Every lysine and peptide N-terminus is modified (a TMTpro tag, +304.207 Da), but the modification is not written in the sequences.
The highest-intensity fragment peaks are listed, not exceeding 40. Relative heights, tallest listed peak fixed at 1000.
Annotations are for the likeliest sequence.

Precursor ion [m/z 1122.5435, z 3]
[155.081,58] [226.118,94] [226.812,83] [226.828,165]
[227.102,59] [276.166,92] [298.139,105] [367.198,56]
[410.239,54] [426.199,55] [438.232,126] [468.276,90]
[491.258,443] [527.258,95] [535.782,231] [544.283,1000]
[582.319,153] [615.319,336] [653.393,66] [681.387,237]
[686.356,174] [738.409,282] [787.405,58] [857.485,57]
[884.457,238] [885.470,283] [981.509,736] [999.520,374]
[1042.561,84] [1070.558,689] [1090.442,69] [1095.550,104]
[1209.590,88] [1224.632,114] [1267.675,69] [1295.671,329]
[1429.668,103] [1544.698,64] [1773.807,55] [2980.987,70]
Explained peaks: 155.081: internal PG; 226.118: internal APG; 227.102: internal PE; 276.166: y(2); 298.139: internal APE; 367.198: internal PPTA; 426.199: internal PEAGA; 438.232: internal PPTAA; 468.276: b(1); 491.258: y(10)(2+); 527.258: y(5)-NH3; 544.283: y(5); 582.319: b(2); 615.319: y(6); 653.393: a(3); 681.387: b(3); 686.356: y(7); 738.409: b(4); 787.405: y(8); 857.485: a(5); 884.457: y(9); 885.470: b(5); 981.509: y(10); 999.520: b(6); 1042.561: a(7); 1070.558: b(7); 1095.550: y(11); 1209.590: y(12); 1224.632: b(9); 1267.675: a(10); 1295.671: b(10); 1429.668: y(14); 1544.698: y(15); 1773.807: y(18)
Likeliest peptide: YNVGFNAPGAPEAGATN(deam)GYNNPPTAAPGNTR
Certainty: 0.98
Mods: deamidation on N17
Cleavages seen: 21 of 30
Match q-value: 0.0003
Organism: Bdellovibrio bacteriovorus
Neutral mass: 3364.609 Da
Residues whose order the peaks leave open: P8-G9, P11-A13, G14-T16, G18-Y19, P27-N29, T30-R31

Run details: Enzymatic digestion was performed using trypsin. Spectra were acquired on Orbitrap Fusion Lumos.